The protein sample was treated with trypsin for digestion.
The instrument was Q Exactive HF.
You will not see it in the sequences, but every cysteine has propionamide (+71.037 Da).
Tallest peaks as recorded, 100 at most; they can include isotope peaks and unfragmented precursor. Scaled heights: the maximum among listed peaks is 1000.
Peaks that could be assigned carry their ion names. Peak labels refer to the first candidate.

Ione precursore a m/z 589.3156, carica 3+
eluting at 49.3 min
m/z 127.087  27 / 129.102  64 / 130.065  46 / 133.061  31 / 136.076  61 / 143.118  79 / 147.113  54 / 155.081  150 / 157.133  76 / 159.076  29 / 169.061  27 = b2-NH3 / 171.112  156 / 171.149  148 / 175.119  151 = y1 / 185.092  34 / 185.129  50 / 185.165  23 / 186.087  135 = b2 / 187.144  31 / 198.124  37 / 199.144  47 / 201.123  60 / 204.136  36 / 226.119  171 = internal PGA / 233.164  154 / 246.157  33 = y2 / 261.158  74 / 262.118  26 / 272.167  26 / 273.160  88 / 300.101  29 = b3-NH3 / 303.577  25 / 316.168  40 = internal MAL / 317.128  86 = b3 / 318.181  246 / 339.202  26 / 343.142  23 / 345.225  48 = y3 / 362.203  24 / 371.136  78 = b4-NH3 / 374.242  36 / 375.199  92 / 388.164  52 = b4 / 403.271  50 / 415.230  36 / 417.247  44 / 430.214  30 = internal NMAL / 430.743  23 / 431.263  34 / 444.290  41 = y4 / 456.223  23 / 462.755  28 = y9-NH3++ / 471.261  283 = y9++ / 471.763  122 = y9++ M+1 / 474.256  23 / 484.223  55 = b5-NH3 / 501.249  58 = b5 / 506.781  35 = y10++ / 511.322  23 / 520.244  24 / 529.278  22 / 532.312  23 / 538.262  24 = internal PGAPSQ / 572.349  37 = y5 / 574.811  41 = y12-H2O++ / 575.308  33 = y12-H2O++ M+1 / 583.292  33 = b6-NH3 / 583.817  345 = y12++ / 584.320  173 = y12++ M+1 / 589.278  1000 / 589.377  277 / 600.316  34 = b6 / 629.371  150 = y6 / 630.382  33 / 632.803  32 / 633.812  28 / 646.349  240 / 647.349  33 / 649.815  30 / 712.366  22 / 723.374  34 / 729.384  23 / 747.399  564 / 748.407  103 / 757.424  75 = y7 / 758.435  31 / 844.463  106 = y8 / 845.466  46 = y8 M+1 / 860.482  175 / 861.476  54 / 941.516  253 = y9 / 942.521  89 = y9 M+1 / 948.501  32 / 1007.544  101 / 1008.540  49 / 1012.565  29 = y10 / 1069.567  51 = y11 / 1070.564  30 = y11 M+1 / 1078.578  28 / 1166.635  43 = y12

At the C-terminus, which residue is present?
The residue is arginine (R).

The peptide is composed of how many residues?
It contains 18 residues.

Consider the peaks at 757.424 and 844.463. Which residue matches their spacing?
The residue matching the gap of 87.039 is serine (S), residue mass 87.032.

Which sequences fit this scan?
1. ANMALVPGAPSQGQVVAR [0.99]